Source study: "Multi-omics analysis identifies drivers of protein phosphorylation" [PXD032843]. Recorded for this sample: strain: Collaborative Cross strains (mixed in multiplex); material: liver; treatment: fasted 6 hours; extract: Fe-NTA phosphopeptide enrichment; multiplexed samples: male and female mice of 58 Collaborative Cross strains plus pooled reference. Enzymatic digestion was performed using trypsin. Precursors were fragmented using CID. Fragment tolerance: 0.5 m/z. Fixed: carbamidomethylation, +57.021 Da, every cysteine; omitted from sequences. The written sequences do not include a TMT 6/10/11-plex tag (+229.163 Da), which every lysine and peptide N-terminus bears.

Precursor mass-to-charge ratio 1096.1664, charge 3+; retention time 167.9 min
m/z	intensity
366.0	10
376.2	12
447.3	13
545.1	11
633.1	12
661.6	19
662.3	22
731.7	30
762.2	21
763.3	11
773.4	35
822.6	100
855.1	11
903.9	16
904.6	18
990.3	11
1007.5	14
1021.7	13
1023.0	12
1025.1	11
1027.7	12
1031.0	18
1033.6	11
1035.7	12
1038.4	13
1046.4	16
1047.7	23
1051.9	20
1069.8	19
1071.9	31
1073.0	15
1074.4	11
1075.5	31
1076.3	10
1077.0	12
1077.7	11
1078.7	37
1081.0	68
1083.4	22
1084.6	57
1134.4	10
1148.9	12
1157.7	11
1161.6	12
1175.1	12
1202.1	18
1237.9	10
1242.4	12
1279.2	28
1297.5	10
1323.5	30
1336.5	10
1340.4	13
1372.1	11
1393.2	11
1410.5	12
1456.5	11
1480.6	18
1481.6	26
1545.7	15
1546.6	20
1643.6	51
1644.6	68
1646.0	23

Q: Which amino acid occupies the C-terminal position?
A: K, lysine.

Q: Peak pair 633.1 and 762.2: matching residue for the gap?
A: Spacing 129.1 -> glutamate (E), residue mass 129.0.

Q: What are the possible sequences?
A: EADPSNFANFSAYPS[Phospho]EEDMIEWAK - 98%

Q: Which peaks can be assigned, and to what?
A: 822.6 (b13(2+)) | 1643.6 (y11) | 773.4 (y11-H3PO4(2+)) | 1323.5 (y20(2+)) | 731.7 (b12-H2O(2+)) | 1083.4 (b17(2+)) | 762.2 (y4) | 1546.6 (y10) | 1480.6 (b12) | 903.9 (y12(2+)) | 1545.7 (y11-H3PO4) | 1007.5 (y15-H3PO4(2+)) | 447.3 (y2) | 1148.9 (y17(2+)) | 633.1 (y3) | 376.2 (y1) | 1372.1 (y21(2+) or b22-H3PO4(2+)) | 1074.4 (b17-H2O(2+)) | 763.3 (y4 13C) | 545.1 (b3) | 990.3 (b7)

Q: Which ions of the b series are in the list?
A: b3, b7, b12, b13 and b17.